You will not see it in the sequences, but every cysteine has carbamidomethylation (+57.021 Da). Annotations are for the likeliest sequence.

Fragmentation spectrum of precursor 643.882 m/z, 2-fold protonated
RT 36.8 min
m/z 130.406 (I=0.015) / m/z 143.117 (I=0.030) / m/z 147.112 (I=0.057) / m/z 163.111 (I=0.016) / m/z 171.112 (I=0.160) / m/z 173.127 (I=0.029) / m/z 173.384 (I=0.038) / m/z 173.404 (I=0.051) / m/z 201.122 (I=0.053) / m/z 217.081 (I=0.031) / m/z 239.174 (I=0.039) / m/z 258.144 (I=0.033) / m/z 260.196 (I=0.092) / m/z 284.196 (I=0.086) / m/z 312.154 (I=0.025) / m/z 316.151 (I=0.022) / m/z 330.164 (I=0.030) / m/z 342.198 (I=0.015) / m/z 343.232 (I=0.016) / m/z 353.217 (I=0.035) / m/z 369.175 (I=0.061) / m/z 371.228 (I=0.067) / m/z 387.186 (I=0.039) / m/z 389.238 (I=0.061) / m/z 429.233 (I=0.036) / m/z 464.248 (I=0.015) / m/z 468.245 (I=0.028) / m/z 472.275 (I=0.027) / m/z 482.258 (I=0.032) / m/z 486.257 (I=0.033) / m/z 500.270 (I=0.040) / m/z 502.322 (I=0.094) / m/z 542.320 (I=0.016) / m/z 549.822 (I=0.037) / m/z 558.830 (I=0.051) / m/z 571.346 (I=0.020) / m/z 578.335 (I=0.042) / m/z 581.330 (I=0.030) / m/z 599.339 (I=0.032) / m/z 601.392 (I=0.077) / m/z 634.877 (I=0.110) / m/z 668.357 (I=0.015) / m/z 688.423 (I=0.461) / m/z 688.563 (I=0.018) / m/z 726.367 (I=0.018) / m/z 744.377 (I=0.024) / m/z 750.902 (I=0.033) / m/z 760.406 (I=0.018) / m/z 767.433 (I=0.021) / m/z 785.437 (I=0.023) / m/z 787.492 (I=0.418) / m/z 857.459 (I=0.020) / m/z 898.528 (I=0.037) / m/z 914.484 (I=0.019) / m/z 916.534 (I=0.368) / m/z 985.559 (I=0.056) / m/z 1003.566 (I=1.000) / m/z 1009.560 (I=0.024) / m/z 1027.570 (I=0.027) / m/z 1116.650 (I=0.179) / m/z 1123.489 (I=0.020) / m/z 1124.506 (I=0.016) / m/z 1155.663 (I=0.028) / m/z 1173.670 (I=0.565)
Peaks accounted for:
147.112  y1 +K
260.196  y2 +I
389.238  y3 +E
502.322  y4 +L
601.392  y5 +V
688.423  y6 +S
787.492  y7 +V
916.534  y8 +E
1003.566  y9 +S
1116.650  y10 +L
558.830  y10^2+
1173.670  y11 +G
171.112  b2 +IG
284.196  b3 +L
371.228  b4 +S
500.270  b5 +E
599.339  b6 +V
785.437  b8 +SV
898.528  b9 +L
1027.570  b10 +E
985.559  y9-H2O
549.822  y10-H2O^2+
1155.663  y11-H2O
578.335  y11-H2O^2+
353.217  b4-H2O
482.258  b5-H2O
581.330  b6-H2O
668.357  b7-H2O
767.433  b8-H2O
1009.560  b10-H2O
143.117  a2
343.232  a4
472.275  a5
571.346  a6
634.877  precursor-H2O^2+
173.127  int LS-CO
201.122  int LS
217.081  int SE
258.144  int GLS
312.154  int LSE-H2O
316.151  int SEV
330.164  int LSE
387.186  int GLSE
429.233  int LSEV
Best candidate: IGLSEVSVLEIK
P(correct): 99%
Modifications: none
Explained intensity: 90%
Bonds covered: 11 of 11
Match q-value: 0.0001
Protein: Putative oxidoreductase YdbC (ydbC1, A0A0D8FVS5)
Protein's organism: Ferrimicrobium acidiphilum
Observed mass: 1285.749 Da

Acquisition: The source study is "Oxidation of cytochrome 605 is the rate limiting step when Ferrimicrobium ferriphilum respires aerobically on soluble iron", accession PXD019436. Source species: Ferrimicrobium acidiphilum DSM 19497. Sample details: run type: fraction series; strain: DSM 19497; material: cells; fraction: basic reverse phase fraction 11. Enzyme used for proteolysis: trypsin. Instrument and fragmentation method: Orbitrap Fusion, HCD.